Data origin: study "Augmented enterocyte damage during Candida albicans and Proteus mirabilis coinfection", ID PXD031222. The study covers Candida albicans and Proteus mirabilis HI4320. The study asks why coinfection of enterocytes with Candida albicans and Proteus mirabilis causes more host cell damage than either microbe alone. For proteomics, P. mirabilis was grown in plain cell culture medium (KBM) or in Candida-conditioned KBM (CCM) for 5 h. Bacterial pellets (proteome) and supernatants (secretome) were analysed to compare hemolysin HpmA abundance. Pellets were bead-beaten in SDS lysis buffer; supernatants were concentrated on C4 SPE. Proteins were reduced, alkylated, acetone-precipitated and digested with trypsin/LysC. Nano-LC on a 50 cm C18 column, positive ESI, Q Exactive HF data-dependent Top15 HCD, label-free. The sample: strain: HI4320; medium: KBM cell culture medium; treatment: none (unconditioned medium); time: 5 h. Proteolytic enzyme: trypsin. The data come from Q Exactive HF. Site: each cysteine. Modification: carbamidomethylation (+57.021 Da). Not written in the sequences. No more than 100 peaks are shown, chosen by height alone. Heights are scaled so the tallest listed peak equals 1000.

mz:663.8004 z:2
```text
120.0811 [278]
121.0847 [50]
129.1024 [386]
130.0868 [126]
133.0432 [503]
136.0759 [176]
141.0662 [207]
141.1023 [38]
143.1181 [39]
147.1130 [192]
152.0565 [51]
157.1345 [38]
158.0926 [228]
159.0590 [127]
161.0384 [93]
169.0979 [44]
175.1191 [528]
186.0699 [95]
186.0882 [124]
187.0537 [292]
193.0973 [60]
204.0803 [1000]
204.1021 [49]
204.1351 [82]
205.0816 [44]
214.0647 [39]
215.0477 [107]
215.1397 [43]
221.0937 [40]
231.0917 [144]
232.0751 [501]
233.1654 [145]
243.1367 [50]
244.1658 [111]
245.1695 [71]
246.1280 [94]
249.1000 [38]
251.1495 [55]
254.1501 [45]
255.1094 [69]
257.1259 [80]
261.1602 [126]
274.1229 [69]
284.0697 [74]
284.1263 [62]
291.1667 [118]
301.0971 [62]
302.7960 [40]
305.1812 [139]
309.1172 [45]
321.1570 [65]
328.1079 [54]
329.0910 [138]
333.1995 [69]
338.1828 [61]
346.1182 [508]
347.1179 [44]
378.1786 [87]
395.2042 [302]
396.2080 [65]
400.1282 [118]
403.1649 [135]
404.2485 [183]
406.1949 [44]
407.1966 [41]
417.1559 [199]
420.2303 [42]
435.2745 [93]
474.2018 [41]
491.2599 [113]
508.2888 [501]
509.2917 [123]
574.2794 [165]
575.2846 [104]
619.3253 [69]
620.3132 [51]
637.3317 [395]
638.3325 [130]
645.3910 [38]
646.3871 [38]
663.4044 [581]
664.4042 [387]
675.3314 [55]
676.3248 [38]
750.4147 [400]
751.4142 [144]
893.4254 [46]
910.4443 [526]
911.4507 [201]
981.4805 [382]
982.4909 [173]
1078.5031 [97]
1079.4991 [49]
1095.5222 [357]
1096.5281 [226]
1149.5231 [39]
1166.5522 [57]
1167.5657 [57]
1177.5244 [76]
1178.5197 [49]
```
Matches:
- CANACIEIGYR - very strong, 99%
PTMs: only the fixed ones; Calculated monoisotopic mass: 1325.5856 Da; Error: +0.5 ppm; Cleavages seen: 9 of 10; Protein: Biotin carboxylase (accC, B4EX26); Protein positions: 260-270; Measured neutral mass: 1325.586 Da; Residues whose order the peaks leave open: C1-A2
Marked peaks:
- 204.0803: a2
- 175.1191: y1
- 910.4443: y7
- 346.1182: b3
- 133.0432: a1
- 232.0751: b2
- 508.2888: y4
- 750.4147: y6
- 637.3317: y5
- 981.4805: y8
- 1095.5222: y9
- 395.2042: y3
- 158.0926: y1-NH3
- 1096.5281: y9 iso1
- 911.4507: y7 iso1
- 417.1559: b4
- 136.0759: imm Y
- 982.4909: y8 iso1
- 751.4142: y6 iso1
- 329.0910: b3-NH3
- 403.1649: int CIE
- 638.3325: y5 iso1
- 186.0882: int AN
- 509.2917: y4 iso1
- 400.1282: b4-NH3
- 491.2599: y4-NH3
- 1078.5031: y9-NH3
- 246.1280: int CI-CO
- 378.1786: y3-NH3
- 257.1259: int ANA
- 274.1229: int CI
- 619.3253: y5-H2O
- 396.2080: y3 iso1
- 321.1570: y2-NH3
- 338.1828: y2
- 193.0973: int GY-CO
- 328.1079: b3-H2O
- 1079.4991: y9-NH3 iso1
- 893.4254: y7-NH3
- 347.1179: b3 iso1
- 205.0816: a2 iso1
- 474.2018: int ACIE
- 221.0937: int GY
- 214.0647: b2-H2O